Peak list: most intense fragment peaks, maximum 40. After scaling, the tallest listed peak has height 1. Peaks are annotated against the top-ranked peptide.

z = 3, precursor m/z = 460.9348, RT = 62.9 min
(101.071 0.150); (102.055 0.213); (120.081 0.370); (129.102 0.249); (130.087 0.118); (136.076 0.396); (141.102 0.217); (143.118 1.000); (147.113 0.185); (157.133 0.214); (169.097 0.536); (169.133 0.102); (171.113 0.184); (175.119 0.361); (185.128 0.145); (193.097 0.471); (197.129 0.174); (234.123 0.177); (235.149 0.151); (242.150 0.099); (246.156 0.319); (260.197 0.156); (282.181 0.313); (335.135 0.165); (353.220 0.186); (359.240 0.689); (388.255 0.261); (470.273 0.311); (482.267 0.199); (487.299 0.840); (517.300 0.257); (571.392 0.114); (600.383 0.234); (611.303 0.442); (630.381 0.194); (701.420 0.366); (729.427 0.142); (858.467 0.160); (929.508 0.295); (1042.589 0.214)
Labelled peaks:
101.071 → immonium Q
102.055 → immonium E
141.102 → int PA-CO
143.118 → a2
157.133 → int AL-CO
169.097 → int PA
171.113 → b2
175.119 → y1
185.128 → int AL
242.150 → int LQ
246.156 → y2
282.181 → int IPA
353.220 → int PALA
359.240 → y3
470.273 → y4-NH3
487.299 → y4
600.383 → y5
611.303 → int PALAEE
729.427 → y6
858.467 → y7
929.508 → y8
1042.589 → y9
Putative peptide: GIPALAEELQIAR, 0.99
Theoretical neutral mass: 1379.7773 Da
Error: +3.8 ppm
Share of listed intensity explained: 64%
Bonds covered: 10 of 12
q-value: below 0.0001
Precursor neutral mass: 1379.783 Da
Residues whose order the peaks leave open: G1-I2, P3-A4
Another precursor seems to contribute: GYNFPVALEGALK/3 at m/z 460.25, with y1 147.113, y2 260.197, b3 335.135, y4 388.255, y5 517.300, y6 630.381, y7 701.420

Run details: The biological source of the sample is Maribacter sp. MAR_2009_72. Sample details: strain: MAR_2009_72 (DSM 29384); material: cells; medium: HaHa_100V with 0.3 g/L casamino acids; treatment: galactose; dose: 2 g/L; time: harvest at OD600 0.25. The digest was prepared with trypsin. Instrument: Q Exactive HF (fragmentation by HCD).